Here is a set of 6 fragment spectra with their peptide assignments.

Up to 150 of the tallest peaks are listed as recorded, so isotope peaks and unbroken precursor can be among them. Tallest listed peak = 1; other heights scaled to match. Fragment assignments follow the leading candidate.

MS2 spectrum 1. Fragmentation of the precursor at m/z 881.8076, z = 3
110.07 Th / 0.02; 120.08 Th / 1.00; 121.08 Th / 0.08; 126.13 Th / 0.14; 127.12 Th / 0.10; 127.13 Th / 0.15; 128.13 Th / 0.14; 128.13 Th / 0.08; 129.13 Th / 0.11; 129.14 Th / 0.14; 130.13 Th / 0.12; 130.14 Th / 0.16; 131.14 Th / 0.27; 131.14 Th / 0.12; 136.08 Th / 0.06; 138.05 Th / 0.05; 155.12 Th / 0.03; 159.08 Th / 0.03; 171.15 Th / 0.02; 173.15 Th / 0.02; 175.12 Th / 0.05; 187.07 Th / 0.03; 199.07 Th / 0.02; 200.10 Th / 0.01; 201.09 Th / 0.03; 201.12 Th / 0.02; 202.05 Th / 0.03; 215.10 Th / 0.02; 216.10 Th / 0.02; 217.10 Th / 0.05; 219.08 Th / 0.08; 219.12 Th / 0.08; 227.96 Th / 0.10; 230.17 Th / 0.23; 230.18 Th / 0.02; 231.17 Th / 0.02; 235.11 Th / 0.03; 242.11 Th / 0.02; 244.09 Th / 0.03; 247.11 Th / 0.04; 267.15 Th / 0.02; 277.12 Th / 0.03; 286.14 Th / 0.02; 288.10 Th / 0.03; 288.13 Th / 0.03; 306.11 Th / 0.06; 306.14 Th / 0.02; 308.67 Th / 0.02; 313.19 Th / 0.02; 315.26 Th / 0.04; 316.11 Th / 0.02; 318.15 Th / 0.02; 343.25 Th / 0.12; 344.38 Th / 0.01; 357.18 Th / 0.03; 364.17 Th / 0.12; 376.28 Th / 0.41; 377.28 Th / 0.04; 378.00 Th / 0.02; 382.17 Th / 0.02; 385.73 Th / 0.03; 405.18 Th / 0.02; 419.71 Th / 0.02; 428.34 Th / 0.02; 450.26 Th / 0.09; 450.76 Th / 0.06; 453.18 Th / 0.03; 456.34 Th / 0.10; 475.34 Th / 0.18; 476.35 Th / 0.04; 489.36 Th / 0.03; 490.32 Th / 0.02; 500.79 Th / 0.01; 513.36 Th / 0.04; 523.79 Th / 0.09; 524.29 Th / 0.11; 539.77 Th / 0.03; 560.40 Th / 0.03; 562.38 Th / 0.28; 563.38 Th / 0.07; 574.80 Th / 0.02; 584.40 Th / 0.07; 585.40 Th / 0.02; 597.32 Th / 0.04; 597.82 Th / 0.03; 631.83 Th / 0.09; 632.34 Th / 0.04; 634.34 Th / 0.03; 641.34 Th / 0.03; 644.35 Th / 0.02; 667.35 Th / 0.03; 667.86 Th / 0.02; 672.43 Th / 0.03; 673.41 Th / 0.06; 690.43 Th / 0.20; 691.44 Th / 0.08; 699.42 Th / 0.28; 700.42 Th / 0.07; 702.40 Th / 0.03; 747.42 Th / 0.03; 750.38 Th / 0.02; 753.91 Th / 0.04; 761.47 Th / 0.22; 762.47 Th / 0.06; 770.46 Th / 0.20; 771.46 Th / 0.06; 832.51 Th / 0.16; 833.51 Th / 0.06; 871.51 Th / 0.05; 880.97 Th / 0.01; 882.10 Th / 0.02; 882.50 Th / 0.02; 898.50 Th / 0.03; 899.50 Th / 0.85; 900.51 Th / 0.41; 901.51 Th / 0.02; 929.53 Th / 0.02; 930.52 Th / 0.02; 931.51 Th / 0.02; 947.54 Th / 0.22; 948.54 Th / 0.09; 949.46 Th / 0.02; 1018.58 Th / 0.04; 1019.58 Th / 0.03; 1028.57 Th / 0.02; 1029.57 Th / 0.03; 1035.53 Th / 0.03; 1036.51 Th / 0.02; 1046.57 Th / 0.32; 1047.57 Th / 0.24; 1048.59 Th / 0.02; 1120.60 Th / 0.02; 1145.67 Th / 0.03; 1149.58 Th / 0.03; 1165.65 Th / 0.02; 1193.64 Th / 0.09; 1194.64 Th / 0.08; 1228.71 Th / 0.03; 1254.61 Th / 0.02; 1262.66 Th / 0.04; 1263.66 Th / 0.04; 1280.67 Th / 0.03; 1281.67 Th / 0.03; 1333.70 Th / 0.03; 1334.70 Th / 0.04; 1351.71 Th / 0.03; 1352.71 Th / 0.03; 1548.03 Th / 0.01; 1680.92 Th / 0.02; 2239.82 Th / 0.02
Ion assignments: 120.08 -> immonium F, 121.08 -> immonium F M+1, 126.13 -> reporter, 127.12 -> reporter, 127.13 -> reporter, 128.13 -> reporter, 128.13 -> reporter, 129.13 -> reporter, 129.14 -> reporter, 130.13 -> reporter, 130.14 -> reporter, 131.14 -> reporter, 131.14 -> reporter, 159.08 -> internal SA, 187.07 -> internal AD, 200.10 -> internal AQ, 201.09 -> internal AE, 215.10 -> internal VD, 216.10 -> internal QS, 217.10 -> internal FS-H2O, 219.08 -> internal AM[+15.9949], 219.12 -> internal M[+15.9949]V-CO, 230.17 -> whole tag, 231.17 -> whole tag M+1, 235.11 -> internal FS, 244.09 -> internal GAD, 247.11 -> internal M[+15.9949]V, 277.12 -> internal EF, 286.14 -> internal VDA, 288.10 -> internal SAM[+15.9949]-H2O, 288.13 -> internal FSA-H2O, 306.11 -> internal SAM[+15.9949], 306.14 -> internal FSA, 315.26 -> a1, 316.11 -> internal DAE, 318.15 -> internal AM[+15.9949]V, 343.25 -> b1, 357.18 -> internal IGAD, 364.17 -> internal FFS-H2O, 376.28 -> y1, 377.28 -> y1 M+1, 382.17 -> internal FFS, 405.18 -> internal SAM[+15.9949]V, 428.34 -> a2, 453.18 -> internal FSAM[+15.9949], 456.34 -> b2, 475.34 -> y2, 476.35 -> y2 M+1, 513.36 -> b3, 562.38 -> y3, 563.38 -> y3 M+1, 584.40 -> b4, 585.40 -> b4 M+1, 672.43 -> y4-H2O, 673.41 -> y4-NH3, 690.43 -> y4, 691.44 -> y4 M+1, 699.42 -> b5, 700.42 -> b5 M+1, 761.47 -> y5, 762.47 -> y5 M+1, 770.46 -> b6, 771.46 -> b6 M+1, 832.51 -> y6, 833.51 -> y6 M+1, 871.51 -> a7, 899.50 -> b7, 900.51 -> b7 M+1, 901.51 -> b7 M+2, 929.53 -> y7-H2O, 947.54 -> y7, 948.54 -> y7 M+1, 1018.58 -> a8, 1019.58 -> a8 M+1, 1028.57 -> b8-H2O, 1029.57 -> y8-NH3, 1046.57 -> b8, 1047.57 -> b8 M+1, 1145.67 -> y9, 1165.65 -> a9, 1193.64 -> b9, 1194.64 -> b9 M+1, 1228.71 -> y10-CH4SO, 1262.66 -> b10-H2O, 1263.66 -> b10-H2O M+1, 1280.67 -> b10, 1281.67 -> b10 M+1, 1333.70 -> b11-H2O, 1334.70 -> b11-H2O M+1, 1351.71 -> b11, 1352.71 -> b11 M+1, 1680.92 -> y14-CH4SO
Match: [+229.1629]-IIGADAEFFSAM[+15.9949]VVDAAQSVK[+229.1629]
Assignment confidence: near certain, 99%

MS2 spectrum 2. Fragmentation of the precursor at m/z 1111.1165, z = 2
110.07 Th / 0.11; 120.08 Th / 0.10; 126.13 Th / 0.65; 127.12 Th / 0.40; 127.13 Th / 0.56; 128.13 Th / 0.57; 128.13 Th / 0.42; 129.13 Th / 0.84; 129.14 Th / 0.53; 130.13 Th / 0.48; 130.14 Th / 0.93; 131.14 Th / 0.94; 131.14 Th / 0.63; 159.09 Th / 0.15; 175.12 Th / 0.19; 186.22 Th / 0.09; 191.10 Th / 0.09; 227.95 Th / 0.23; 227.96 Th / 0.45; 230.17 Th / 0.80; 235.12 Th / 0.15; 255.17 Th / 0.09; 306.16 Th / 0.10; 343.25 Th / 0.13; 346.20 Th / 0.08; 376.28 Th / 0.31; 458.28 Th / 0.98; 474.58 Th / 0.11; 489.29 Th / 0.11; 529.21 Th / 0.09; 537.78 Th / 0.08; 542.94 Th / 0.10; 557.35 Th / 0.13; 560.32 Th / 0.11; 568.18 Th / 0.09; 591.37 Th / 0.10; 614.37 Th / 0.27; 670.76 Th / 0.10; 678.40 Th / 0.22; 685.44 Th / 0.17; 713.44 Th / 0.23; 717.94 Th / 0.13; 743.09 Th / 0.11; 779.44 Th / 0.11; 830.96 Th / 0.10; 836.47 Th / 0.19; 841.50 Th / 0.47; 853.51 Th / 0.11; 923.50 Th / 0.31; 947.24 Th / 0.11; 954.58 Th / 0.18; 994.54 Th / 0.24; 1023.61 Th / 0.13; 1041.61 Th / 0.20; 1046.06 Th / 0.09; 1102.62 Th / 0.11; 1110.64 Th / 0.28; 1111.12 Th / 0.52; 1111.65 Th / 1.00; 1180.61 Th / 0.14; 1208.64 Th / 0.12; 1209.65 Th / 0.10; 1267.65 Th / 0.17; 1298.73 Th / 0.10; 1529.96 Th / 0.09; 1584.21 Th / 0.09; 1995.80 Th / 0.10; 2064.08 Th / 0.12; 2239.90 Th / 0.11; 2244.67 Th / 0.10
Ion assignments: 126.13 -> reporter, 127.12 -> reporter, 127.13 -> reporter, 128.13 -> reporter, 128.13 -> reporter, 129.13 -> reporter, 129.14 -> reporter, 130.13 -> reporter, 130.14 -> reporter, 131.14 -> reporter, 131.14 -> reporter, 159.09 -> immonium W, 230.17 -> whole tag, 343.25 -> b1, 376.28 -> y1, 458.28 -> b2, 557.35 -> b3, 591.37 -> y3, 614.37 -> b4, 678.40 -> y4, 685.44 -> a5, 713.44 -> b5, 779.44 -> y5, 836.47 -> y6, 841.50 -> b6, 923.50 -> y7, 954.58 -> b7, 994.54 -> y8, 1023.61 -> b8-H2O, 1041.61 -> b8, 1111.12 -> precursor^2, 1180.61 -> y9, 1267.65 -> y10, 1298.73 -> b10
Match: [+229.1629]-LDVGVQLSWASGTSNTK[+229.1629]
Assignment confidence: near certain, 99%

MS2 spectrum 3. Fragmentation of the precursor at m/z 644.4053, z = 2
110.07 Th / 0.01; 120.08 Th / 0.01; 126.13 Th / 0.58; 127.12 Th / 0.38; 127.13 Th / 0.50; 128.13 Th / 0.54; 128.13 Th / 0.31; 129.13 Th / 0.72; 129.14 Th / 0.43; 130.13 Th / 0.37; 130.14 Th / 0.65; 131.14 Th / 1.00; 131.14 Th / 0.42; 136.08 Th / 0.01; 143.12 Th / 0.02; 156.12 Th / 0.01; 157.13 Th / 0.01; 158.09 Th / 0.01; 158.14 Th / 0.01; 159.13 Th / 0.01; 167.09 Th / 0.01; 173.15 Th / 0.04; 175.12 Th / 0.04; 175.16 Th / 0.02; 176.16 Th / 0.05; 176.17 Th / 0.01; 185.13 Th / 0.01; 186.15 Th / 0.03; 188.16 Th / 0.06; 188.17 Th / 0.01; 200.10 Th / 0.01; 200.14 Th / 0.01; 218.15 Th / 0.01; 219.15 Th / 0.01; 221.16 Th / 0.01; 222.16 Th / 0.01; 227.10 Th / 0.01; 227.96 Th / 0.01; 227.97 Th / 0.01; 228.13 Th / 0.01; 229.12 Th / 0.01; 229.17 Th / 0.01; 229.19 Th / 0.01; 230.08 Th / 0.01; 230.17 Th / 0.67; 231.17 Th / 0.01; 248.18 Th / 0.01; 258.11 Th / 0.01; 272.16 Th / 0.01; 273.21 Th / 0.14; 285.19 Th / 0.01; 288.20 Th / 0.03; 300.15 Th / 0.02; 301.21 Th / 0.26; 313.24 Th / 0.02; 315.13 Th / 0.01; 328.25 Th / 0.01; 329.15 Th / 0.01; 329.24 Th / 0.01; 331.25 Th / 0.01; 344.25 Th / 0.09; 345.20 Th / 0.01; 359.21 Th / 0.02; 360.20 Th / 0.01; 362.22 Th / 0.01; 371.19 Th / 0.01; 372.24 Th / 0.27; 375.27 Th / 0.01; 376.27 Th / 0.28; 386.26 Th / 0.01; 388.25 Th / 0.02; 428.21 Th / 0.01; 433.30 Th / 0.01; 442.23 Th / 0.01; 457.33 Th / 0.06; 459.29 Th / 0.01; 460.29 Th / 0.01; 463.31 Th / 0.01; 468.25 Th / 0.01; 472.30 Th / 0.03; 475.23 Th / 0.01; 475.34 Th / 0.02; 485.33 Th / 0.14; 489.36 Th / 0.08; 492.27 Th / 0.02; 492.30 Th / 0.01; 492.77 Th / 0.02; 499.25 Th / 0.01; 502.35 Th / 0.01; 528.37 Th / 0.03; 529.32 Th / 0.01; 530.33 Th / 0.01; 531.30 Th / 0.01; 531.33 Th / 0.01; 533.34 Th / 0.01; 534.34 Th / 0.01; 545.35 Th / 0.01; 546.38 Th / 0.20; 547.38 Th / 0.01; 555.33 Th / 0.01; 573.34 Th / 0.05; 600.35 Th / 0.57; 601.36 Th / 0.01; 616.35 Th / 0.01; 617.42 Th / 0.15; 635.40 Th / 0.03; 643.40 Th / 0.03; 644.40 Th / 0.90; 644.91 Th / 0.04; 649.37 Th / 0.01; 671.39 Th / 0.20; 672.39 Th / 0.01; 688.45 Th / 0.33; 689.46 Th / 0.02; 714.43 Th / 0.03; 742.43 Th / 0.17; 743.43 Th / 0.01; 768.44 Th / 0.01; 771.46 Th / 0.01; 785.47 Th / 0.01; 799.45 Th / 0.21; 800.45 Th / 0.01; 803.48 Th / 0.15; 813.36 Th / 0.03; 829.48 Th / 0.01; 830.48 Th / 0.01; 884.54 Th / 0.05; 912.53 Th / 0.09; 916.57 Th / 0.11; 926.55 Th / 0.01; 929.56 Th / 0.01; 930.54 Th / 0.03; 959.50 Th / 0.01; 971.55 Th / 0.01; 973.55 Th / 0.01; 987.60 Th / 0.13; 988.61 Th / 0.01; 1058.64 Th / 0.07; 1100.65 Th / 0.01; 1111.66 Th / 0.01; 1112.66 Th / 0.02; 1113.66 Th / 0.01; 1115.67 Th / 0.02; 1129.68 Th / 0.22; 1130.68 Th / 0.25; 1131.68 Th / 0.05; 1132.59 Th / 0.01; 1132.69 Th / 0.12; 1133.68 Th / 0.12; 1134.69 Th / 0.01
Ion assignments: 126.13 -> reporter, 127.12 -> reporter, 127.13 -> reporter, 128.13 -> reporter, 128.13 -> reporter, 129.13 -> reporter, 129.14 -> reporter, 130.13 -> reporter, 130.14 -> reporter, 131.14 -> reporter, 131.14 -> reporter, 157.13 -> internal AL-CO, 185.13 -> internal AL, 200.10 -> internal AAG, 229.12 -> internal LD, 230.17 -> whole tag, 231.17 -> whole tag M+1, 258.11 -> internal DAA, 273.21 -> a1, 300.15 -> internal ALD, 301.21 -> b1, 315.13 -> internal DAAG, 344.25 -> a2, 371.19 -> internal ALDA, 372.24 -> b2, 376.27 -> y1, 457.33 -> a3, 485.33 -> b3, 489.36 -> y2, 528.37 -> y3-H2O, 546.38 -> y3, 547.38 -> y3 M+1, 600.35 -> b4, 601.36 -> b4 M+1, 617.42 -> y4, 635.40 -> precursor-H2O^2, 643.40 -> a5, 644.40 -> precursor^2, 644.91 -> precursor^2 M+1, 671.39 -> b5, 672.39 -> b5 M+1, 688.45 -> y5, 689.46 -> y5 M+1, 714.43 -> a6, 742.43 -> b6, 743.43 -> b6 M+1, 771.46 -> a7, 785.47 -> y6-H2O, 799.45 -> b7, 800.45 -> b7 M+1, 803.48 -> y6, 884.54 -> a8, 912.53 -> b8, 916.57 -> y7, 987.60 -> y8, 988.61 -> y8 M+1
Match: [+229.1629]-AALDAAGLK[+229.1629]
Assignment confidence: near certain, 99%

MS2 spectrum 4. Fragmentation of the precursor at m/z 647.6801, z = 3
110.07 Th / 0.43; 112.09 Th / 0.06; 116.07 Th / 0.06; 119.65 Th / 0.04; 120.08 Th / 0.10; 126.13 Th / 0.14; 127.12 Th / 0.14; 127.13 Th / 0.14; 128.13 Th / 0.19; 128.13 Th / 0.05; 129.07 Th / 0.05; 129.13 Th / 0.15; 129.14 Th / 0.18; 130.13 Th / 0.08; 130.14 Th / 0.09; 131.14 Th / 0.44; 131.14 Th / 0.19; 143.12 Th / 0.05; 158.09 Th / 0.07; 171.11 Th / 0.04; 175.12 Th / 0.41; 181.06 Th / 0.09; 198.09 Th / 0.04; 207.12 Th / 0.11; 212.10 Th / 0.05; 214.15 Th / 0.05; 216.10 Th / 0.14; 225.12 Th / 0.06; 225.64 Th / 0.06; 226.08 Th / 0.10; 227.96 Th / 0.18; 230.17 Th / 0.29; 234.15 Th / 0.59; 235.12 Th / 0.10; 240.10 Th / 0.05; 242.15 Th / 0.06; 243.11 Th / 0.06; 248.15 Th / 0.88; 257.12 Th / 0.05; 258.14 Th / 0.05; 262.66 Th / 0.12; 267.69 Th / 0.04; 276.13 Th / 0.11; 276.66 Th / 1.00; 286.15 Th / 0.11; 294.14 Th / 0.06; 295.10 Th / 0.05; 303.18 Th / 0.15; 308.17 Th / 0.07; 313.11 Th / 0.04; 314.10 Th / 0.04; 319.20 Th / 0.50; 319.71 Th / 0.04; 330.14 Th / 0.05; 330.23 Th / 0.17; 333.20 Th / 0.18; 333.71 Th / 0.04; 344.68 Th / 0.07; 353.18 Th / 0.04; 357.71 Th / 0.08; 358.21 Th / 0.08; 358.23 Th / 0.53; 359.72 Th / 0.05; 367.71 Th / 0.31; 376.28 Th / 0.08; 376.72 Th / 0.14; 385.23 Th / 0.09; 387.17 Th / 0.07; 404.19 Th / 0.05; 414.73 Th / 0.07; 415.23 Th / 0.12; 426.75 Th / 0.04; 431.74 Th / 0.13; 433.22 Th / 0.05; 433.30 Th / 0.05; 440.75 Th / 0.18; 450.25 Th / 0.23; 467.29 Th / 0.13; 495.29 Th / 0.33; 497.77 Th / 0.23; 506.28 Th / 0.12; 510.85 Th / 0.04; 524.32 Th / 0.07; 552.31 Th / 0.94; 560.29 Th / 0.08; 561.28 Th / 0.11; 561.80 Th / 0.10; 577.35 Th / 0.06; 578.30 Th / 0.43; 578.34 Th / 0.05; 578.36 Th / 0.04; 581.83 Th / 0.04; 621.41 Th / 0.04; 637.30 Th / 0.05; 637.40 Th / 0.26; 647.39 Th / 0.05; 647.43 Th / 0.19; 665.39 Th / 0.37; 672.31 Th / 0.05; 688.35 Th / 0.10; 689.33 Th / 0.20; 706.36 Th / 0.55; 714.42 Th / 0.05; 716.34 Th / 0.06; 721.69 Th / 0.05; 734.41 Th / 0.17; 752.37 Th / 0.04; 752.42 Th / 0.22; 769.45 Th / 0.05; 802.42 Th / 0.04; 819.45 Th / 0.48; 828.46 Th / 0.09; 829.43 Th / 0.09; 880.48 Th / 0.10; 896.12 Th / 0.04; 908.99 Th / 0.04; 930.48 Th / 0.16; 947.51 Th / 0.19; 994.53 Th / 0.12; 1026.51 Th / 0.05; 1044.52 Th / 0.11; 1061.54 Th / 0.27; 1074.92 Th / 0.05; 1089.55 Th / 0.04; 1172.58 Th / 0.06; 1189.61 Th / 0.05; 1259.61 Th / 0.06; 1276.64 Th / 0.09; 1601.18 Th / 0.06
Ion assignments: 110.07 -> immonium H, 112.09 -> immonium R-NH3, 120.08 -> immonium F, 126.13 -> reporter, 127.12 -> reporter, 127.13 -> reporter, 128.13 -> reporter, 128.13 -> reporter, 129.13 -> reporter, 129.14 -> reporter, 130.13 -> reporter, 130.14 -> reporter, 131.14 -> reporter, 131.14 -> reporter, 143.12 -> internal GI-CO, 158.09 -> y1-NH3, 171.11 -> internal GI, 175.12 -> y1, 198.09 -> internal SQ-H2O, 214.15 -> internal QL-CO, 216.10 -> internal SQ, 230.17 -> whole tag, 242.15 -> internal QL, 243.11 -> internal QN, 248.15 -> b2^2, 257.12 -> internal QQ, 258.14 -> internal GIS, 276.13 -> internal QF, 276.66 -> b3^2, 286.15 -> y2-NH3, 303.18 -> y2, 308.17 -> internal HGI, 330.14 -> internal SQN, 330.23 -> a1, 333.20 -> b4^2, 358.23 -> b1, 367.71 -> b5-H2O^2, 376.72 -> b5^2, 404.19 -> internal QQF, 431.74 -> b6-H2O^2, 433.22 -> y3-NH3, 440.75 -> b6^2, 450.25 -> y3, 467.29 -> a2, 495.29 -> b2, 497.77 -> b7^2, 524.32 -> a3, 552.31 -> b3, 560.29 -> y4-H2O, 561.28 -> y4-NH3, 561.80 -> b8^2, 578.30 -> y4, 637.40 -> a4, 665.39 -> b4, 689.33 -> y5-NH3, 706.36 -> y5, 734.41 -> b5-H2O, 752.42 -> b5, 802.42 -> y6-NH3, 819.45 -> y6, 880.48 -> b6, 930.48 -> y7-NH3, 947.51 -> y7, 994.53 -> b7, 1044.52 -> y8-NH3, 1061.54 -> y8, 1172.58 -> y9-NH3, 1189.61 -> y9, 1259.61 -> y10-NH3, 1276.64 -> y10
Match: [+229.1629]-QHGISQNQLQQFQR
Assignment confidence: near certain, 99%

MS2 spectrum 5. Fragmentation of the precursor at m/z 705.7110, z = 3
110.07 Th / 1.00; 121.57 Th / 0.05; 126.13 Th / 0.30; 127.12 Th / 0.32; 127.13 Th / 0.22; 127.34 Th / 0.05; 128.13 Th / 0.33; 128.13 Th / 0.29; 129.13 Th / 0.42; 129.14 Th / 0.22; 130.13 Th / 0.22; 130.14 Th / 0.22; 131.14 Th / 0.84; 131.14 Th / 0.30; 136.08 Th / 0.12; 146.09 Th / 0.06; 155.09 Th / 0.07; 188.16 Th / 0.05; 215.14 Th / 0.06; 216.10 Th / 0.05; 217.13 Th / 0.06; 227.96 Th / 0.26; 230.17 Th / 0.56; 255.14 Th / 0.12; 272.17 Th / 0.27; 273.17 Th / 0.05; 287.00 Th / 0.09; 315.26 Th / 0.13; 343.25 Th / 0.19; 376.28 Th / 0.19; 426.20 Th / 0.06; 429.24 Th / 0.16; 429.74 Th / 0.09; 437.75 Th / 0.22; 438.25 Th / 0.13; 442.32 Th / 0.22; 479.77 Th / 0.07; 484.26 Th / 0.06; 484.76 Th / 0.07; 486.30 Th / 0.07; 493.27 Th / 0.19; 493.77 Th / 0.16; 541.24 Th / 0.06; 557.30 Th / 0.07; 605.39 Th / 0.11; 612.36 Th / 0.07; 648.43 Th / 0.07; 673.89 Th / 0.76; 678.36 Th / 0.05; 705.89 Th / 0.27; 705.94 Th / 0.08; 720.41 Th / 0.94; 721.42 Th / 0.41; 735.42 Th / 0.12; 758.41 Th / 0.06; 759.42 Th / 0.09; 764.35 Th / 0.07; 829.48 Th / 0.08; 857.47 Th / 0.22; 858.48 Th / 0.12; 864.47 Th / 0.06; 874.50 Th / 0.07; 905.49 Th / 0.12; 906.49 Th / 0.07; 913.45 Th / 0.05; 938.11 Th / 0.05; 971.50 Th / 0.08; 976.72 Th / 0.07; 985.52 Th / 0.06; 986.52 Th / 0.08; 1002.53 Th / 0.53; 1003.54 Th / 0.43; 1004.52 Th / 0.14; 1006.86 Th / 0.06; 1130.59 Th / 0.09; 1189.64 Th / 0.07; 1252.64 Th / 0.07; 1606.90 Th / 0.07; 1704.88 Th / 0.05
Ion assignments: 110.07 -> immonium H, 126.13 -> reporter, 127.12 -> reporter, 127.13 -> reporter, 128.13 -> reporter, 128.13 -> reporter, 129.13 -> reporter, 129.14 -> reporter, 130.13 -> reporter, 130.14 -> reporter, 131.14 -> reporter, 131.14 -> reporter, 136.08 -> immonium Y, 215.14 -> internal TI, 216.10 -> internal QS, 230.17 -> whole tag, 255.14 -> y2-NH3, 272.17 -> y2, 273.17 -> y2 M+1, 315.26 -> a1, 343.25 -> b1, 429.24 -> b5^2, 429.74 -> b5^2 M+1, 442.32 -> b2, 484.26 -> b6-H2O^2, 484.76 -> b6-H2O^2 M+1, 486.30 -> y4, 493.27 -> b6^2, 493.77 -> b6^2 M+1, 557.30 -> b7^2, 605.39 -> b3, 720.41 -> b4, 721.42 -> b4 M+1, 758.41 -> y7, 829.48 -> a5, 857.47 -> b5, 858.48 -> b5 M+1, 905.49 -> y8, 906.49 -> y8 M+1, 985.52 -> b6, 1002.53 -> y9, 1003.54 -> y9 M+1, 1130.59 -> y10
Match: [+229.1629]-LVYDHQQPFGQSTIPR
Assignment confidence: near certain, 99%

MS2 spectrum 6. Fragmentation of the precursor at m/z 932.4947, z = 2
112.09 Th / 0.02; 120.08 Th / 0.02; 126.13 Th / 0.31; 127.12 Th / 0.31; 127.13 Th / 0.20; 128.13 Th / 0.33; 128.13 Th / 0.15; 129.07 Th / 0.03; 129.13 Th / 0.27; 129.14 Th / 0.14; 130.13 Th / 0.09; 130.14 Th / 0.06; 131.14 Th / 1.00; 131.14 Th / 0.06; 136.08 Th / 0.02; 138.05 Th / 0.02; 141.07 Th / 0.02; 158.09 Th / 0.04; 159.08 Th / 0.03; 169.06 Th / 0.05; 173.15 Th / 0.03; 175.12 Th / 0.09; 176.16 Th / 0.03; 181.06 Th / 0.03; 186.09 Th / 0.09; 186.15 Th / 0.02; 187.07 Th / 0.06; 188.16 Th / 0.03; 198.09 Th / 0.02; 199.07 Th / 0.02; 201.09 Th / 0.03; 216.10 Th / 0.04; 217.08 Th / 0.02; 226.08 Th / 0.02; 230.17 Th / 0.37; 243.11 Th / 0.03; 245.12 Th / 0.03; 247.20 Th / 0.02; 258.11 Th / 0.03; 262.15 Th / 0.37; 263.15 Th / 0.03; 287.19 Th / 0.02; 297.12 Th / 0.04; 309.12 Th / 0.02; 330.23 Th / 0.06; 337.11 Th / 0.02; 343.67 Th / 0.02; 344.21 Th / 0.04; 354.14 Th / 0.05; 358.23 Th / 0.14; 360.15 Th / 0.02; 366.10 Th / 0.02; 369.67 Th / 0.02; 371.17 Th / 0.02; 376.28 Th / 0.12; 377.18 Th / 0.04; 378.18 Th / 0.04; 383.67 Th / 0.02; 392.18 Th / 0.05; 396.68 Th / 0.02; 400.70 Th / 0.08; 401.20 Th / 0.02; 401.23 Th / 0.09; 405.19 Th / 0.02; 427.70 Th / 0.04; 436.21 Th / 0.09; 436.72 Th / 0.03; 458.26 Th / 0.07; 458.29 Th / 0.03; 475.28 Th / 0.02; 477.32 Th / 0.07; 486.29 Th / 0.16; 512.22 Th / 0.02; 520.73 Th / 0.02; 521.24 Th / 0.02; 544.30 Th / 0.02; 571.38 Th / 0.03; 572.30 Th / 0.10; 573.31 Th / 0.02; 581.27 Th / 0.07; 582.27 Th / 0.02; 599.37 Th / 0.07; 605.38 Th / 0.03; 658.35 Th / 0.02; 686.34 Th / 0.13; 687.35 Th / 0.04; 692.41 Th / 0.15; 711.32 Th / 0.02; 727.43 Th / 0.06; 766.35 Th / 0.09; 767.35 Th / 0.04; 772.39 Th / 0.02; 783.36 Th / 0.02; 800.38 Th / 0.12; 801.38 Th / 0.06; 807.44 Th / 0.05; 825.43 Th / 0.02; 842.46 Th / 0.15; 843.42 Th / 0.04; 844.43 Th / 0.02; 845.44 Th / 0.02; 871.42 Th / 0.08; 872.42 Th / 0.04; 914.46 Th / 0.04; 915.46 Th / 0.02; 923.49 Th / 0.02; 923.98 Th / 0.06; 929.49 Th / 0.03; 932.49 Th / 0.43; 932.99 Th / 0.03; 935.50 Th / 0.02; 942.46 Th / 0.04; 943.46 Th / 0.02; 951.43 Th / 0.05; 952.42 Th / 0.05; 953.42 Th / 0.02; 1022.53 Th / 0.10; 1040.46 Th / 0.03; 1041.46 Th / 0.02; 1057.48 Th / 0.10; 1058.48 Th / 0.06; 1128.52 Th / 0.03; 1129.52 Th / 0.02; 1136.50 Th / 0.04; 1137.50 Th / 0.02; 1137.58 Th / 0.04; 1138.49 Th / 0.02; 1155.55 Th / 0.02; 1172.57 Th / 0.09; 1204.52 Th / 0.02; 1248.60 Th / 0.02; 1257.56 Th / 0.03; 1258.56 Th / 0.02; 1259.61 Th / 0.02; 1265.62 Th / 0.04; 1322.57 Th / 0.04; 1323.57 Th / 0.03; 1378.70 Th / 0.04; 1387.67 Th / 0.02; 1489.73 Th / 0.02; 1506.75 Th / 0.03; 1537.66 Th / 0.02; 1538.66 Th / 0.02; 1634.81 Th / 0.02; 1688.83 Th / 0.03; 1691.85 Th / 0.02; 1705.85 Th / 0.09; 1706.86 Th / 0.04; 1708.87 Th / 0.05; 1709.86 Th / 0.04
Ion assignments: 126.13 -> reporter, 127.12 -> reporter, 127.13 -> reporter, 128.13 -> reporter, 128.13 -> reporter, 129.13 -> reporter, 129.14 -> reporter, 130.13 -> reporter, 130.14 -> reporter, 131.14 -> reporter, 131.14 -> reporter, 230.17 -> whole tag, 330.23 -> a1, 358.23 -> b1, 376.28 -> y1, 458.29 -> a2, 477.32 -> y2, 486.29 -> b2, 571.38 -> a3, 599.37 -> b3, 605.38 -> y3, 692.41 -> y4, 727.43 -> b4, 807.44 -> y5, 825.43 -> b5-NH3, 842.46 -> b5, 923.49 -> precursor-H2O^2, 923.98 -> precursor-NH3^2, 929.49 -> b6, 932.49 -> precursor^2, 932.99 -> precursor^2 M+1, 935.50 -> y6, 1022.53 -> y7, 1155.55 -> b8-NH3, 1172.57 -> b8, 1248.60 -> y9-NH3, 1259.61 -> b9, 1265.62 -> y9, 1378.70 -> y10, 1387.67 -> b10, 1489.73 -> y11-NH3, 1506.75 -> y11
Match: [+229.1629]-QQLQDSQDSQTK[+229.1629]
Assignment confidence: near certain, 99%

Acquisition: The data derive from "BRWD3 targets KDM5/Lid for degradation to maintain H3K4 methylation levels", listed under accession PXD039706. Sample from Drosophila melanogaster. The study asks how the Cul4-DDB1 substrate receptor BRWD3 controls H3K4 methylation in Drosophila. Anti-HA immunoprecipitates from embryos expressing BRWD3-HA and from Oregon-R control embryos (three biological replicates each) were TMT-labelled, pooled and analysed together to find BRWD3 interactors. The sample: material: embryos; time: 18-24 h after egg laying; extract: anti-HA immunoprecipitation; mixed conditions: BRWD3-HA IP and Oregon-R control IP, 3 replicates each. Proteins were cut into peptides with trypsin. The instrument was Orbitrap Fusion, and the fragmentation method was HCD.